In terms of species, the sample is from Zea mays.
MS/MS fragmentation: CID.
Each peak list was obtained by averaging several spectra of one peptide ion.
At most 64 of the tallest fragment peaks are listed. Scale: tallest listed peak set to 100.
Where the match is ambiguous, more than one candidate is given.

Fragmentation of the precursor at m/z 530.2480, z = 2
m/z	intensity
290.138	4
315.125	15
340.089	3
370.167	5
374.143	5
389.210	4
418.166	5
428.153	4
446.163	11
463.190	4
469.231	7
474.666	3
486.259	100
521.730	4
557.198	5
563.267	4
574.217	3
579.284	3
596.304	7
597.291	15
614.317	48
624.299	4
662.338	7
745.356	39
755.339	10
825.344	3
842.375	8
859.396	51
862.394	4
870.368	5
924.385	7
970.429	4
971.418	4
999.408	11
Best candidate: AENMQPVDR
Estimated confidence: 99%
Lower-ranked matches: none
Modified residues: none; Molecular formula: C42H70N14O16S; Cleavages seen: 6 of 8; Order not fixed by the main ion series: A1-E2, D8-R9
Assigned peaks:
- 290.14: y2
- 315.13: b3
- 374.14: internal NMQ
- 389.21: y3
- 418.17: a4
- 428.15: b4-H2O
- 446.16: b4
- 469.23: y4-NH3
- 486.26: y4
- 521.73: parent-NH3 2+
- 557.20: b5-NH3
- 574.22: b5
- 596.30: y5-H2O
- 597.29: y5-NH3
- 614.32: y5
- 745.36: y6
- 842.38: y7-NH3
- 859.40: y7
- 970.43: y8-H2O
- 971.42: y8-NH3